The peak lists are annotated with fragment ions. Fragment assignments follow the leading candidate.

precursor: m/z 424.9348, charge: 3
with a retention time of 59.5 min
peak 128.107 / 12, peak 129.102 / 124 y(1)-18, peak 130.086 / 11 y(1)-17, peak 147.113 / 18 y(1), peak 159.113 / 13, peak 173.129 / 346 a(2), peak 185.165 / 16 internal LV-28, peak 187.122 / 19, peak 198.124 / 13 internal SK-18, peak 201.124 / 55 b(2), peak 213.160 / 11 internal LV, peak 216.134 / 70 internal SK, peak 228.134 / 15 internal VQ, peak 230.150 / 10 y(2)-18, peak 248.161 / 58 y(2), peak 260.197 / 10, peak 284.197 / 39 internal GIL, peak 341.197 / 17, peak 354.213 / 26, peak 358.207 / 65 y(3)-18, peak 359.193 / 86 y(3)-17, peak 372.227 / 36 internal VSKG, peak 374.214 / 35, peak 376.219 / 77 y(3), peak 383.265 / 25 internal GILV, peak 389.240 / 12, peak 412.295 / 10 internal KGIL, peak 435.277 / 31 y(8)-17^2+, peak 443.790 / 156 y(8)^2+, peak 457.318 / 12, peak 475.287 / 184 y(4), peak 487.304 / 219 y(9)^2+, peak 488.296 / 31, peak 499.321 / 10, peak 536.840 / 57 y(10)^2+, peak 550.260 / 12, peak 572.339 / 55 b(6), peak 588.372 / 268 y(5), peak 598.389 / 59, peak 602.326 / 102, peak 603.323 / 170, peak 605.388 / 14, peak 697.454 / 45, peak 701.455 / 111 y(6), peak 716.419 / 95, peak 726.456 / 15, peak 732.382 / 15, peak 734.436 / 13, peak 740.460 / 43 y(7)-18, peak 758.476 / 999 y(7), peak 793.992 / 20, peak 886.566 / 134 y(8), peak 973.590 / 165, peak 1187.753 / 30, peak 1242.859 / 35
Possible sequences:
1. SLVSKGILVQTK 99%
PTMs: none; Calculated monoisotopic mass: 1271.7813 Da; Error: +1.0 ppm; Share of listed intensity explained: 77%; Cleavages seen: 10 of 11; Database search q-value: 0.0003; Organism: Mus musculus; Precursor neutral mass: 1271.783 Da; Order not fixed by the main ion series: S1-L2

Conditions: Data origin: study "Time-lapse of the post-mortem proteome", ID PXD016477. Organism: Mus musculus. Conditions of this sample: strain: CBB6F1; material: mandible (dentary); genotype: wild type; treatment: post-mortem at 21 °C; time: 24 h post-mortem. Proteins were cut into peptides with trypsin. Which instrument? Q Exactive.